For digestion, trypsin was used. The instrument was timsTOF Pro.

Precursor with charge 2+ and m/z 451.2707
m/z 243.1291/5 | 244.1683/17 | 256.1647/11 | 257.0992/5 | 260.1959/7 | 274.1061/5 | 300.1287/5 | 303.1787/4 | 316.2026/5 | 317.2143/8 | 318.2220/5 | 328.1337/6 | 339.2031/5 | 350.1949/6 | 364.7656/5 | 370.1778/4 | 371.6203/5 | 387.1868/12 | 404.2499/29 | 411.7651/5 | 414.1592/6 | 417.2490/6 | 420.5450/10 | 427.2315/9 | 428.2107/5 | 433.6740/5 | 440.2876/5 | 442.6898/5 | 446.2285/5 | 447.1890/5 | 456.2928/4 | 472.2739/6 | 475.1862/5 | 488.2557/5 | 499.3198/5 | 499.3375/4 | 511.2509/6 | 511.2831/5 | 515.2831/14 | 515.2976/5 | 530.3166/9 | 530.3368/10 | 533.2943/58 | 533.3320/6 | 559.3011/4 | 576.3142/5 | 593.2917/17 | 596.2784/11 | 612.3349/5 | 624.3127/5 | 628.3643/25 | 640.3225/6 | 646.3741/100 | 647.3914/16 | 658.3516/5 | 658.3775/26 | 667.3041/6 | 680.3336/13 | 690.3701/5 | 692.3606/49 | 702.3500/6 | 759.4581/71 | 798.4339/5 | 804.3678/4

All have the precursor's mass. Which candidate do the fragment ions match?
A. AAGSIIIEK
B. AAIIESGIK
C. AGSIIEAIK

B.

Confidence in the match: 0.99
Annotated peaks: y6 (646.3741), y7 (759.4581), y5 (533.2943), y4 (404.2499), y6-H2O (628.3643), y5-H2O (515.2831), internal IESG (387.1868), b3 (256.1647), y3 (317.2143), y2 (260.1959)